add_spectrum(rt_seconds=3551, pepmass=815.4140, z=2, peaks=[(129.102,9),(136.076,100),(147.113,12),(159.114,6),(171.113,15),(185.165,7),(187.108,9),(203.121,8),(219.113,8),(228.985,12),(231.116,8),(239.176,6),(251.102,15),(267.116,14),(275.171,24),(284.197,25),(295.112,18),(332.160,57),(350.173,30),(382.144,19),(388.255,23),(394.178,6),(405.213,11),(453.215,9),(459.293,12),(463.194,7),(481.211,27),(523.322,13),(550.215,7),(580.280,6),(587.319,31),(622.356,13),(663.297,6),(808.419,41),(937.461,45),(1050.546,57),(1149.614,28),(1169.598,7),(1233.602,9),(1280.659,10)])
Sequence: VSYMVIEGEYALGAK [0.99]
Mods: none | Chemical formula: C74H116N16O23S | Calculated monoisotopic mass: 1628.8120 Da | Precursor mass error: +0.9 ppm | Explained intensity: 82% | Backbone bonds with an ion: 11 of 14 | Neutral mass: 1628.813 Da
Labelled peaks:
129.102 → y(1)-H2O
136.076 → imm Y
147.113 → y(1)
159.114 → a(2)
171.113 → internal LG
187.108 → b(2)
203.121 → internal MV-CO
231.116 → internal MV
251.102 → internal SY
267.116 → internal YM-CO
275.171 → y(3)
295.112 → internal YM
332.160 → b(3)-H2O
350.173 → b(3)
382.144 → internal SYM
388.255 → y(4)
394.178 → internal YMV
405.213 → internal YALG
453.215 → a(4)
459.293 → y(5)
481.211 → b(4)
580.280 → b(5)
622.356 → y(6)
808.419 → y(8)
937.461 → y(9)
1050.546 → y(10)
1149.614 → y(11)
1280.659 → y(12)

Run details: The sample: organism: Metallosphaera javensis; material: whole cells; treatment: none (host monoculture). Digested with trypsin. Fragmentation by HCD; spectra measured on Orbitrap Exploris 480.